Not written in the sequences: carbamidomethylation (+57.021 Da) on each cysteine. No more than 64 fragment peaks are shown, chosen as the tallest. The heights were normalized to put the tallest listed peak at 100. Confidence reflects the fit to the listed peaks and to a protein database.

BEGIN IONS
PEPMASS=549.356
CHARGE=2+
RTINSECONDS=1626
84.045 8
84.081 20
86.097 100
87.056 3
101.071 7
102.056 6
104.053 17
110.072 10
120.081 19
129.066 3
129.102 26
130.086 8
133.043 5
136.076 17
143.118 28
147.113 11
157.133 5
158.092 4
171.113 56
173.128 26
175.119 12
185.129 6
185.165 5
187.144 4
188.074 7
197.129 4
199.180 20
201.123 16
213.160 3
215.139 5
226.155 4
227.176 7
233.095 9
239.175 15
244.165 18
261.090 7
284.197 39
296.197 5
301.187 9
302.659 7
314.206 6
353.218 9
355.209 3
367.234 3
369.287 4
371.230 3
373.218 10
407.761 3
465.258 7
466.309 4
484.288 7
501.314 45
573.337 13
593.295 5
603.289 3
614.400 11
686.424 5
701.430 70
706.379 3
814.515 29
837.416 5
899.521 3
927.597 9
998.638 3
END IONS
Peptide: VALISIPTRK, probability 99%
Mods: none; Elemental formula: C50H92N14O13; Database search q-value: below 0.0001; From protein: Eukaryotic translation initiation factor 3 subunit B (EmuJ_000445000, A0A068Y295); Location: 339-348; Organism: Echinococcus multilocularis; Precursor neutral mass: 1096.697 Da; Order not shown by the fragments: P7-R9
Peak labels:
ion	m/z
y1+	147.113
y4+	501.314
y5+	614.400
y6+	701.430
y7+	814.515
y7++	407.761
y8+	927.597
y9+	998.638
b2+	171.113
b3+	284.197
y1-H2O+	129.102
y1-NH3+	130.086
y4-NH3+	484.288
a2+	143.118
internal AL-CO	157.133
internal IS-CO	173.128
internal AL	185.129
internal LI-CO	199.180
internal IS	201.123
internal LI	227.176
internal LIS-H2O	296.197
internal LIS	314.206
internal PTR	355.209
K-NH3 immonium	84.081
L/I immonium	86.097

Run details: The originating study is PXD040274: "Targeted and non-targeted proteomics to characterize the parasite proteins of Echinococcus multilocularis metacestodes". Sample: Echinococcus multilocularis. The proteins were cleaved with trypsin. The fragments were produced by HCD.